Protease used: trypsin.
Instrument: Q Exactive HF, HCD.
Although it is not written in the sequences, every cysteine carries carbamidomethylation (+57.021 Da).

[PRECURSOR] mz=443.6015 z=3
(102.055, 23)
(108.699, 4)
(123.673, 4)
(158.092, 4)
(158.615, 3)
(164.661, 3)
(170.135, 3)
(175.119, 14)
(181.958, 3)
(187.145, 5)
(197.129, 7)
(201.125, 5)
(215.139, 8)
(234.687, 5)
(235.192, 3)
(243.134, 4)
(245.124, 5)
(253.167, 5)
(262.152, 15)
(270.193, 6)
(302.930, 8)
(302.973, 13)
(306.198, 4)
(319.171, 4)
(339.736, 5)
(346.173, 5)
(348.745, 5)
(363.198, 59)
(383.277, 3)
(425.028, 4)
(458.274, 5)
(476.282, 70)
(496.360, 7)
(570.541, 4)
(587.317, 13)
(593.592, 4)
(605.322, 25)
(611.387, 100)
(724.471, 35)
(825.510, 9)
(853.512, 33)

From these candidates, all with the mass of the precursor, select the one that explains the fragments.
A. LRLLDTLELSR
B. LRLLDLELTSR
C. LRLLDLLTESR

The peptide is LRLLDLELTSR (B). Counting the matched b and y ions gives 8 for A, 12 for B and 9 for C.

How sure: very strong
Marked peaks:
b_5 611.387
y_4 476.282
y_3 363.198
b_6 724.471
b_7 853.512
y_5 605.322
E immonium 102.055
y_2 262.152
y_1 175.119
y_5-H2O 587.317
internal LT 215.139
internal LT-H2O 197.129
b_4 496.360
b_2 270.193
y_3-NH3 346.173
b_2-NH3 253.167
y_2-NH3 245.124
y_4-H2O 458.274
internal LT-CO 187.145
y_1-NH3 158.092
b_5++ 306.198
internal LE 243.134
b_3 383.277